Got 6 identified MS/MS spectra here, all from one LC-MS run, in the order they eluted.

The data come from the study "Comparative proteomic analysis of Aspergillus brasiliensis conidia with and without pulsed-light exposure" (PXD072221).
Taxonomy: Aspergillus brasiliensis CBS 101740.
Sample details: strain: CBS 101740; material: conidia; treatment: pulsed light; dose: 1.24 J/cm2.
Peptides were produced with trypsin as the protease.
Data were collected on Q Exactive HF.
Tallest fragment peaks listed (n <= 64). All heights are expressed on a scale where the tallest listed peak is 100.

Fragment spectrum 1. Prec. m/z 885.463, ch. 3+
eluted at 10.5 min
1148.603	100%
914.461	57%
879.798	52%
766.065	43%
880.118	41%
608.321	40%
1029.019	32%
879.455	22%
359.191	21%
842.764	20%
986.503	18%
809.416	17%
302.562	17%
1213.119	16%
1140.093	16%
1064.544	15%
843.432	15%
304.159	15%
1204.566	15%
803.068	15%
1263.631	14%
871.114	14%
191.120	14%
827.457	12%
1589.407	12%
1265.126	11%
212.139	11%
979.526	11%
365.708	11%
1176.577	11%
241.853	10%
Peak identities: 304.159 y2, 986.503 y9, 608.321 y11++, 914.461 y17++, 1029.019 y19++, 1064.544 y20++, 1148.603 y22++, 766.065 y22+++, 1213.119 y23++, 1263.631 y24++, 842.764 y24+++, 359.191 b3, 827.457 b8, 1140.093 y22-NH3++, 212.139 b2-H2O, 879.455 precursor-H2O+++, 879.798 precursor-NH3+++
Potential peptides:
1. KTEPAATKPLASEDTKPSVGGREER, 90%
Bonds covered: 9 of 24; Order not shown by the fragments: P4-A5, T7-K8, P9-D14, T15-K16, P17-E23, E24-R25

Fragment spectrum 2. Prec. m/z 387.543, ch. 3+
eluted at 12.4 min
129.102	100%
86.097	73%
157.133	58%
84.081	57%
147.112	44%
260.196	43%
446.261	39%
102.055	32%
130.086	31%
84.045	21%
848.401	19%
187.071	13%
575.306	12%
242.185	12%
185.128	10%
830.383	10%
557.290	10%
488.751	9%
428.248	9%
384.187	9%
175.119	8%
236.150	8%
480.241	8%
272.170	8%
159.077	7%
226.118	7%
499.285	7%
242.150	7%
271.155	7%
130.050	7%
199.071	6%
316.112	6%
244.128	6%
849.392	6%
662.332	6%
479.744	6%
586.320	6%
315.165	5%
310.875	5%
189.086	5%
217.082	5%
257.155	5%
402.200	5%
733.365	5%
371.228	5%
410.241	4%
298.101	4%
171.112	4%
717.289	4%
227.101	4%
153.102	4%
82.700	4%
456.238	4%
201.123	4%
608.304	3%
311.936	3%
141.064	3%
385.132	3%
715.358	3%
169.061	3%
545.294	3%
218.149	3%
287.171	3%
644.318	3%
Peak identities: 147.112 y1, 260.196 y2, 446.261 y4, 575.306 y5, 662.332 y6, 733.365 y7, 848.401 y8, 488.751 y9++, 545.294 y10++, 185.128 b2, 428.248 b4, 499.285 b5, 586.320 b6, 715.358 b7, 129.102 y1-H2O, 130.086 y1-NH3, 242.185 y2-H2O, 371.228 y3-H2O, 557.290 y5-H2O, 644.318 y6-H2O, 830.383 y8-H2O, 479.744 y9-H2O++, 480.241 y9-NH3++, 410.241 b4-H2O, 157.133 a2, 141.064 int. AS-H2O, 159.077 int. AS, 187.071 int. DA, 189.086 int. SE-CO, 199.071 int. SE-H2O, 217.082 int. SE, 244.128 int. KD, 298.101 int. EGE-H2O, 315.165 int. KDA, 316.112 int. EGE, 402.200 int. KDAS, 84.045 imm E-H2O, 84.081 imm K-NH3, 86.097 imm L/I, 102.055 imm E
Potential peptides:
1. ALKDASEGELK, 99%
Bonds covered: 9 of 10; Order not shown by the fragments: G8-E9

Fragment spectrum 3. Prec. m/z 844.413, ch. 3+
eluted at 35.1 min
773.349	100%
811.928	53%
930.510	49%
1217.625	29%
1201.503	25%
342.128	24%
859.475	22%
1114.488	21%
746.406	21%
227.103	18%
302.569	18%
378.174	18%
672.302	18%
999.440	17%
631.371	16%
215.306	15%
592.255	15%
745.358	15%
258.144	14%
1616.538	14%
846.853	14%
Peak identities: 631.371 y5, 746.406 y6, 859.475 y7, 930.510 y8, 1217.625 y11, 672.302 b6, 773.349 b7, 999.440 b9, 1114.488 b10, 1201.503 b11, 258.144 y2-H2O, 378.174 b7-H2O++, 592.255 b11-H2O++, 745.358 a7, 227.103 int. PE, 342.128 int. PED
Potential peptides:
1. NRDNATTPEDSLDTAALDQKVEK, 90%
Bonds covered: 10 of 22; Order not shown by the fragments: N1-T6, P8-E9, D13-A15, Q19-K23

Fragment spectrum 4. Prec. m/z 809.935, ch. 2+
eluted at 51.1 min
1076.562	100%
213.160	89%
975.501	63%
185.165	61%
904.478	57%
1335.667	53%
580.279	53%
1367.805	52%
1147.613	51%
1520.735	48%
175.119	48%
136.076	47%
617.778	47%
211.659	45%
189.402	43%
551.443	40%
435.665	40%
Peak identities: 175.119 y1, 904.478 y8, 975.501 y9, 1076.562 y10, 1147.613 y11, 1335.667 y13, 213.160 b2, 185.165 a2
Potential peptides:
1. VIASTATATSLEEAVR, 90%
Bonds covered: 7 of 15; Order not shown by the fragments: V1-I2, S4-T5, T9-V15

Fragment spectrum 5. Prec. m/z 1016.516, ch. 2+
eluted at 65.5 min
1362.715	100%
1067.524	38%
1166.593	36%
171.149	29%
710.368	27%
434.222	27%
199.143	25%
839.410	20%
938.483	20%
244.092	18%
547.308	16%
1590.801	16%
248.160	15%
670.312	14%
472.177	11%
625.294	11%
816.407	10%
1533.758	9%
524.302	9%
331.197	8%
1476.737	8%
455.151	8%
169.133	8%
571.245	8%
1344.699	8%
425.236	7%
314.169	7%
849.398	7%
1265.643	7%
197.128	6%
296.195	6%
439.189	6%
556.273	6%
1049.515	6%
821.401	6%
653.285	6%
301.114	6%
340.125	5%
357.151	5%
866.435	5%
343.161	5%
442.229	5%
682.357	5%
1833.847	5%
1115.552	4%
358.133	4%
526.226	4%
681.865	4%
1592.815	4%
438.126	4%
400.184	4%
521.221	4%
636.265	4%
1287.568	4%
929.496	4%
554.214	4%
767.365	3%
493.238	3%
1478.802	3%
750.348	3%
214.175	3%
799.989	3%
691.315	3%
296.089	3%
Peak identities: 248.160 y2, 434.222 y4, 547.308 y5, 710.368 y6, 839.410 y7, 938.483 y8, 1067.524 y9, 1166.593 y10, 1265.643 y11, 1362.715 y12, 681.865 y12++, 1476.737 y13, 1533.758 y14, 1590.801 y15, 199.143 b2, 314.169 b3, 442.229 b4, 556.273 b6, 670.312 b7, 767.365 b8, 866.435 b9, 821.401 y7-H2O, 1049.515 y9-H2O, 1344.699 y12-H2O, 653.285 b7-NH3, 750.348 b8-NH3, 849.398 b9-NH3, 171.149 a2, 169.133 int. PV-CO, 197.128 int. PV, 244.092 int. DQ, 296.195 int. PVV, 301.114 int. DQG, 343.161 int. VDQ, 357.151 int. QGGN, 358.133 int. DQGG, 400.184 int. VDQG, 425.236 int. PVVE, 521.221 int. EVEY, 524.302 int. PVVEV
Potential peptides:
1. VVDQGGNPVVEVEYLGETK, 99%
Bonds covered: 15 of 18; Order not shown by the fragments: G16-E17, T18-K19

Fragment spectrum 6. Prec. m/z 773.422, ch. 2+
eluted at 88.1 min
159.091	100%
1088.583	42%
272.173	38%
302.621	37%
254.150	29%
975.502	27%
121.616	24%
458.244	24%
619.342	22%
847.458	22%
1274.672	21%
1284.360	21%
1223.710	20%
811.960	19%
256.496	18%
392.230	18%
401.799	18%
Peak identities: 619.342 y5, 847.458 y7, 975.502 y8, 1088.583 y9, 1274.672 y10, 458.244 b4, 254.150 b3-H2O, 159.091 imm W
Potential peptides:
1. ASLWIQDLLMDLK, 90%
Bonds covered: 5 of 12; Order not shown by the fragments: A1-L3, D7-L8, L9-K13